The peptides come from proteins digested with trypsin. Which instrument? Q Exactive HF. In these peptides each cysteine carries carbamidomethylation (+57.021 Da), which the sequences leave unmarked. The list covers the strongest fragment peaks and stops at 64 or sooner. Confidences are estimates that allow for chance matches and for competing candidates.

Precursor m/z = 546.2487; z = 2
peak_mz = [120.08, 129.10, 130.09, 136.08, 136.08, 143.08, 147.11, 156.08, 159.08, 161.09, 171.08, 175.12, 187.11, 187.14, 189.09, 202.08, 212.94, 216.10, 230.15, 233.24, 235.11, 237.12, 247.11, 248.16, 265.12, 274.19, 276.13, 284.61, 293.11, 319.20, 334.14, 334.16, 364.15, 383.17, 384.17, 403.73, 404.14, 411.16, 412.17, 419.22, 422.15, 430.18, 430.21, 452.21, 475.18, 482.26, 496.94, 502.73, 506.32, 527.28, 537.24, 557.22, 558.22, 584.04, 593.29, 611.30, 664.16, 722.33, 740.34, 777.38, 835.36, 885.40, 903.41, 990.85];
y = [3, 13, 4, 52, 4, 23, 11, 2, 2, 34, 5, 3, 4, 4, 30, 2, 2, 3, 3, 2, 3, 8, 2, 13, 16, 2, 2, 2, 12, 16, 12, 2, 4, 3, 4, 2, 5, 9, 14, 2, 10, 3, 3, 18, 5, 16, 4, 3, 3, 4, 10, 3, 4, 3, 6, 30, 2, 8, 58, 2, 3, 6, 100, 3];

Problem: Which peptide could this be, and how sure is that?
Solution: STYEEYATK (prob. 99%)

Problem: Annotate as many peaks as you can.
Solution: y1-H2O (129.10); y1-NH3 (130.09); imm. Y (136.08); y1 (147.11); a2 (161.09); b2-H2O (171.08); b2 (189.09); y2-H2O (230.15); YA internal (235.11); TY-CO internal (237.12); TY-H2O internal (247.11); y2 (248.16); TY internal (265.12); YE internal (293.11); y3 (319.20); b3-H2O (334.14); EYA internal (364.15); YEE-H2O internal (404.14); YEE internal (422.15); y7++ (452.21); y4 (482.26); y8++ (502.73); precursor-H2O++ (537.24); y5-H2O (593.29); y5 (611.30); y6-H2O (722.33); y6 (740.34); y7-H2O (885.40); y7 (903.41)

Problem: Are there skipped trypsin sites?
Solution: Missed sites: 0.

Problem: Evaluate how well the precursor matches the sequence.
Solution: Referenced to the computed m/z of 546.2482, the error is +0.9 ppm.